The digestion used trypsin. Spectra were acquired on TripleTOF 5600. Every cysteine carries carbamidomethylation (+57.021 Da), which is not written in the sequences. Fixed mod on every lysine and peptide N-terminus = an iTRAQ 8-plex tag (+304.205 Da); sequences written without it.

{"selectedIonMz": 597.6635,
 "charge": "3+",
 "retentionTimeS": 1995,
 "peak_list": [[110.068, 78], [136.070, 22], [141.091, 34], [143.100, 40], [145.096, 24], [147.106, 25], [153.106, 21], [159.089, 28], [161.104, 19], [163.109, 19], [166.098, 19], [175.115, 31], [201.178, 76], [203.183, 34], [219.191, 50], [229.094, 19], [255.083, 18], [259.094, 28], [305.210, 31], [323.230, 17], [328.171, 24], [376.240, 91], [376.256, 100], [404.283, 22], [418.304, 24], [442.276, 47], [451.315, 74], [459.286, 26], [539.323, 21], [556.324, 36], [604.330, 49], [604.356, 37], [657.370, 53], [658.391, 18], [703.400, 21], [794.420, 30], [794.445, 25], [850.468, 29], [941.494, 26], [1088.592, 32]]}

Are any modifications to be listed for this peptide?
No modifications to list.

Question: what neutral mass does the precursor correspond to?
1789.969 Da. Working: subtract the proton mass 1.00728 from the m/z, then multiply by 3.

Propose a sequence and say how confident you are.
* APMVFFHTNPLGR [0.99]

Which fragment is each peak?
| m/z | ion |
|---|---|
| 305.210 | whole tag |
| 328.171 | internal-PMV |
| 376.256 | b1 |
| 442.276 | y4 |
| 556.324 | y5 |
| 657.370 | y6 |
| 703.400 | b4 |
| 794.420 | y7 |
| 850.468 | b5 |
| 941.494 | y8 |